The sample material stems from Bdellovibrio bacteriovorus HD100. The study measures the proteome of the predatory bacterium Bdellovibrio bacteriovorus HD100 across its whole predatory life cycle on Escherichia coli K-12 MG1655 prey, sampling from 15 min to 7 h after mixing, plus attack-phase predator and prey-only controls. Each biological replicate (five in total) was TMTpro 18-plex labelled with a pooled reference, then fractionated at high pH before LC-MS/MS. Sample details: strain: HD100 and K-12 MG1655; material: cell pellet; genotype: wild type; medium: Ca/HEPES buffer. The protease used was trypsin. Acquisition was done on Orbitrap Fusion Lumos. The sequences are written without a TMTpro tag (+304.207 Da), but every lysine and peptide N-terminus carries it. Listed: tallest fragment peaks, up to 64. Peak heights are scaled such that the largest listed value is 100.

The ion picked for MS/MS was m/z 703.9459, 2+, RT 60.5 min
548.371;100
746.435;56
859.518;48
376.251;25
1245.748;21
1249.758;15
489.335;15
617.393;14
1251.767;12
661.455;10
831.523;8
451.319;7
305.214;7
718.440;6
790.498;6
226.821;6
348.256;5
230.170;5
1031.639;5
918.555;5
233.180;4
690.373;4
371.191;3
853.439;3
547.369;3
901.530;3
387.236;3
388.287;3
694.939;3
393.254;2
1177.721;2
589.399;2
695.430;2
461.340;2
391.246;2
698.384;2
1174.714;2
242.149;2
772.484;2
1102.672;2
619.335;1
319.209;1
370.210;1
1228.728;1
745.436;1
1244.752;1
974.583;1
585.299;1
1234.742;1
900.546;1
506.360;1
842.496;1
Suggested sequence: ALQEIPK
Confidence: 0.99
Competing matches: none in contention
Modifications: only the fixed ones
Chemical formula: C52[13C]14H113N11[15N]4O17
Monoisotopic mass: 1405.8790 Da
Precursor mass error: -1.2 ppm
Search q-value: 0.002
Measured neutral mass: 1405.877 Da
Assigned peaks: internal-LQ (242.15), whole tag (305.21), a1 (348.26), internal-LQE (371.19), b1 (376.25), y4-NH3^2+ (387.24), y1 (451.32), a2 (461.34), b2 (489.34), y2 (548.37), a3 (589.40), b3 (617.39), y3 (661.46), precursor-H2O^2+ (694.94), precursor-NH3^2+ (695.43), a4 (718.44), b4 (746.44), y4-H2O (772.48), y4 (790.50), a5 (831.52), b5-NH3 (842.50), b5 (859.52), y5-H2O (900.55), y5-NH3 (901.53), y5 (918.56), y6 (1031.64)